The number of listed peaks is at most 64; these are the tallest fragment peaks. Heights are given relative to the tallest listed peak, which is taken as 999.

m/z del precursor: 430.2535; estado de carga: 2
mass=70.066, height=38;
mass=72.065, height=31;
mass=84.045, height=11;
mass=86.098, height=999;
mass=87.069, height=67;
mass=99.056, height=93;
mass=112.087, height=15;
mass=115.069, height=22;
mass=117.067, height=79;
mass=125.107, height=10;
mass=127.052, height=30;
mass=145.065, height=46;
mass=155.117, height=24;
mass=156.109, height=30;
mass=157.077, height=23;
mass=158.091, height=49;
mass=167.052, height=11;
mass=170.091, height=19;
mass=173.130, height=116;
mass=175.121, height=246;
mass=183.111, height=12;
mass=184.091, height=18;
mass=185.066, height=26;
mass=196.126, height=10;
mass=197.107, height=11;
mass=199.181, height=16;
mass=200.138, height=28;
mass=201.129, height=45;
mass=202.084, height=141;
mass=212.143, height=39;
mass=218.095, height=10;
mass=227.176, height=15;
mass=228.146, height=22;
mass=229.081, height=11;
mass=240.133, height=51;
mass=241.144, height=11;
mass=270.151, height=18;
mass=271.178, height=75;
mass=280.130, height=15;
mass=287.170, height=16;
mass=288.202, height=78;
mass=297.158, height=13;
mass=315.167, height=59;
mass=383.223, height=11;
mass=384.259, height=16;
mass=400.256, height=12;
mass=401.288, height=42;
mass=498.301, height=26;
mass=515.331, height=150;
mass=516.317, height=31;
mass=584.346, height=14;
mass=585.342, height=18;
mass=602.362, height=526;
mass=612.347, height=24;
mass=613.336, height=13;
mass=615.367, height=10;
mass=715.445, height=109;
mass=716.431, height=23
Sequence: GSLSNILR
Chance of being right: 99%
Modifications: none
Calculated mass: 858.4923 Da
Error: +0.2 ppm
Backbone bonds with an ion: 6 of 7
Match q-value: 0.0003
Precursor neutral mass: 858.492 Da
Ion assignments:
175.121 → y1 +R
288.202 → y2 +L
401.288 → y3 +I
515.331 → y4 +N
602.362 → y5 +S
715.445 → y6 +L
145.065 → b2 +GS
158.091 → y1-NH3
271.178 → y2-NH3
384.259 → y3-NH3
498.301 → y4-NH3
584.346 → y5-H2O
585.342 → y5-NH3
127.052 → b2-H2O
240.133 → b3-H2O
117.067 → a2
199.181 → int IL-CO
202.084 → int SN
227.176 → int IL
297.158 → int LSN-H2O
315.167 → int LSN
86.098 → Imm-L/I
112.087 → Imm-R-NH3

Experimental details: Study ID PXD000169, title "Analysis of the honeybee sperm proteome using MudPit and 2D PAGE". The sample analysed here came from Apis mellifera. Recorded for this sample: material: sperm; time: adult male, 2-3 weeks after emergence; method: MudPIT, strong cation exchange then C18, Agilent QTOF. Proteins were proteolysed with trypsin.